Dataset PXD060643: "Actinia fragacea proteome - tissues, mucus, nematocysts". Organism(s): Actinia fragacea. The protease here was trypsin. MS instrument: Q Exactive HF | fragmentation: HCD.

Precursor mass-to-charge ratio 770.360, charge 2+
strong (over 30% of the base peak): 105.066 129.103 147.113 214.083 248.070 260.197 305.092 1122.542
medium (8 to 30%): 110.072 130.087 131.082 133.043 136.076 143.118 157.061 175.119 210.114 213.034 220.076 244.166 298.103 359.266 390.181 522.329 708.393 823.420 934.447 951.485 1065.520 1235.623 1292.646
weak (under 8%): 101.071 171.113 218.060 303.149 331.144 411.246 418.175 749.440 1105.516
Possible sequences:
1. SC(cam)GIGNQDGEYVIK 0.99
Modified residues: carbamidomethylation on C2
Monoisotopic mass: 1538.7035 Da
Explained intensity: 74%
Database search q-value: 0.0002
Protein: Uncharacterized protein LOC116306372 (LOC116306372, A0A6P8IYN0)
Protein positions: 607-620
Fragment matches: imm(Q) (101.07) | y1-H2O (129.10) | y1-NH3 (130.09) | imm(C(cam)) (133.04) | imm(Y) (136.08) | internal-GI-CO (143.12) | y1 (147.11) | internal-GI (171.11) | internal-C(cam)G (218.06) | a2 (220.08) | b2 (248.07) | y2 (260.20) | b3 (305.09) | internal-C(cam)GI (331.14) | y3 (359.27) | a4 (390.18) | b4 (418.18) | y4 (522.33) | y6 (708.39) | y7 (823.42) | y8-NH3 (934.45) | y8 (951.49) | y9 (1065.52) | y10-NH3 (1105.52) | y10 (1122.54) | y11 (1235.62) | y12 (1292.65)